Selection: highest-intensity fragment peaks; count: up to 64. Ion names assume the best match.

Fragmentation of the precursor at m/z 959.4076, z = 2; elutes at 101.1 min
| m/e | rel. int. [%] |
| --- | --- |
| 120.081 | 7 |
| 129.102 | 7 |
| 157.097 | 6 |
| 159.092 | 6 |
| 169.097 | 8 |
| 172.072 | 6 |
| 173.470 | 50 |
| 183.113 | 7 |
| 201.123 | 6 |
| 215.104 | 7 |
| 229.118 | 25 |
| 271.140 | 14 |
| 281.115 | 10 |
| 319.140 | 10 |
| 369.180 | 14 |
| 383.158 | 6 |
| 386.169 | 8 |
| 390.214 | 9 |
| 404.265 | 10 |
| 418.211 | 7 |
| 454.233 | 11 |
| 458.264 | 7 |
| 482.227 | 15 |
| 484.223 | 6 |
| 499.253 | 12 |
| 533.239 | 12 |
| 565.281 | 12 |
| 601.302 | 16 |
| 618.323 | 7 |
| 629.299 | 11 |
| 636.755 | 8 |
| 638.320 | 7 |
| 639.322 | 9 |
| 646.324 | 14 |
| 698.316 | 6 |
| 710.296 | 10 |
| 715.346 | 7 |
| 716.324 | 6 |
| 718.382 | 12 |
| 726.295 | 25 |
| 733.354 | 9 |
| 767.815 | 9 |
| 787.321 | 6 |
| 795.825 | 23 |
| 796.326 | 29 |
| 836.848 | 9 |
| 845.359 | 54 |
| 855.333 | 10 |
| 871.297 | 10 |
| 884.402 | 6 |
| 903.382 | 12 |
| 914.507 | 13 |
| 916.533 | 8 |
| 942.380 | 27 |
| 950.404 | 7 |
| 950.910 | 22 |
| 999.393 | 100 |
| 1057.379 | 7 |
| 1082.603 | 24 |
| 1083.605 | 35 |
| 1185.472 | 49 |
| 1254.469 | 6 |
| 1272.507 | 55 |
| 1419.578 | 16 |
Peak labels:
ion	m/z
y3 +TRK	404.265
y4 +C(cm)	565.281
y5 +C(cm)	726.295
y6 +E	855.333
y7 +S	942.380
y8 +G	999.393
y9 +W	1185.472
y10 +S	1272.507
y10++	636.755
y11 +F	1419.578
y11++	710.296
y13++ +GN	795.825
y14++ +V	845.359
b2 +LD	229.118
b5 +VGN	499.253
b6 +F	646.324
b7 +S	733.354
y1-H2O	129.102
y13-NH3++	787.321
y14-NH3++	836.848
b5-NH3	482.227
b6-NH3	629.299
b7-H2O	715.346
b7-NH3	716.324
a2	201.123
precursor-H2O++	950.404
precursor-NH3++	950.910
VG internal	157.097
GN internal	172.072
DV internal	215.104
VGN internal	271.140
GNF internal	319.140
DVGN internal	386.169
VGNF internal	418.211
imm. F	120.081
imm. W	159.092
y13++ isotope	796.326
Peptide call: LDVGNFSWGSEC(cm)C(cm)TRK, probability 99%
Elemental formula: C80H120N22O29S2 | Calculated monoisotopic mass: 1916.8033 Da | Precursor error: -1.4 ppm | Matched intensity: 67% | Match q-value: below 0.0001 | Taxon: Homo sapiens | Observed mass: 1916.801 Da

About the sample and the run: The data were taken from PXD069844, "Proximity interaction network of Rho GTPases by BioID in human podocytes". Sample origin: Homo sapiens. Experimental condition: material: immortalized podocytes, streptavidin pulldown; treatment: BioID bait Cdc42; genotype: wild type. The protease used was trypsin. Which instrument? Orbitrap Fusion.